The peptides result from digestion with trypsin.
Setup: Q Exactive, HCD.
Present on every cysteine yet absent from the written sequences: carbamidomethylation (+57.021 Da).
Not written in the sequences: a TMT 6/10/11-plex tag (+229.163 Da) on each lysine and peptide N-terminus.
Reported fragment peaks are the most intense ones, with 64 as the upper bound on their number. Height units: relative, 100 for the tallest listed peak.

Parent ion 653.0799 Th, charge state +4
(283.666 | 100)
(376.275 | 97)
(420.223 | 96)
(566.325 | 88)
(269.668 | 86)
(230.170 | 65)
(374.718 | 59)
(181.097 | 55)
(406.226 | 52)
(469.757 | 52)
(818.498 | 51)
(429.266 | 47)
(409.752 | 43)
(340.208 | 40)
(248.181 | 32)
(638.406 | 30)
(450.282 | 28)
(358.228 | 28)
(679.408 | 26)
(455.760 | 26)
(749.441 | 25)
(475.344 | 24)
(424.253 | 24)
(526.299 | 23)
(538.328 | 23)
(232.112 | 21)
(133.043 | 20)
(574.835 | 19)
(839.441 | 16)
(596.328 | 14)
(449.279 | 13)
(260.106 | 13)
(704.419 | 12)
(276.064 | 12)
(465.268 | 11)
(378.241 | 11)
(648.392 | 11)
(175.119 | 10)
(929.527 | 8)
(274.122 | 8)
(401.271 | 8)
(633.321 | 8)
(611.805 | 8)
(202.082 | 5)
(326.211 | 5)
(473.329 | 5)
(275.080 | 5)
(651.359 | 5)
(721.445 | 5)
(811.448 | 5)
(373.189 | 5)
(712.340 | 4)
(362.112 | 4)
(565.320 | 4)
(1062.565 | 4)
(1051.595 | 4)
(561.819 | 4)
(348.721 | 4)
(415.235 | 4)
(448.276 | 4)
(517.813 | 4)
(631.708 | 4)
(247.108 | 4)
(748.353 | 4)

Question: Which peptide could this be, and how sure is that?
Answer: QAHLCVLASNCDEPM[Oxidation]YVK (confident)

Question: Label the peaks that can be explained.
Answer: 376.275 is y1, 475.344 is y2, 638.406 is y3, 358.228 is b1, 429.266 is b2, 566.325 is b3, 283.666 is b3^2+, 679.408 is b4, 340.208 is b4^2+, 839.441 is b5, 420.223 is b5^2+, 469.757 is b6^2+, 1051.595 is b7, 526.299 is b7^2+, 561.819 is b8^2+, 721.445 is y4-CH4SO, 818.498 is y5-CH4SO, 1062.565 is y7-CH4SO, 596.328 is b9-H2O^2+, 401.271 is a2, 538.328 is a3, 811.448 is a5, 202.082 is int(SN), 232.112 is int(CV-CO), 260.106 is int(CV), 274.122 is int(LC), 275.080 is int(NC), 276.064 is int(CD), 362.112 is int(SNC), 373.189 is int(LCV), 133.043 is imm. C(cam), 230.170 is tag ion

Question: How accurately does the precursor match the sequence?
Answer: +2.0 ppm, based on a calculated m/z of 653.0786.